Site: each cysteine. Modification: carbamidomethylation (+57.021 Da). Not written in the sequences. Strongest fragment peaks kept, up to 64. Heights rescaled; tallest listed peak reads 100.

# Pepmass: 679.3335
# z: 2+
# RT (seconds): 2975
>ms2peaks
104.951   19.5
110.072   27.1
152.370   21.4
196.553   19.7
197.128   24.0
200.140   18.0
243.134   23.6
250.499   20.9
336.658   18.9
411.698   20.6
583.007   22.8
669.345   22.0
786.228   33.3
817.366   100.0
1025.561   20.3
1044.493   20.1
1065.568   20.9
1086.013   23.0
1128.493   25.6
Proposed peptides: {"ELANLPETEGER": "highly likely"}
Modifications: none
Calculated mass: 1356.6521 Da
Intensity explained: 29%
Backbone bonds with an ion: 3 of 11
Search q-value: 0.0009
Residues the ladder does not order: E1-L2, N4-L5, P6-R12
Assigned peaks: 243.134 is b2; 817.366 is y7; 1044.493 is y9

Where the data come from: Species sampled: Sparus aurata. Sample conditions: material: liver; trial: hypoxia; time: 48 h. Digestion protease: trypsin. The mass spectrometer was Q Exactive.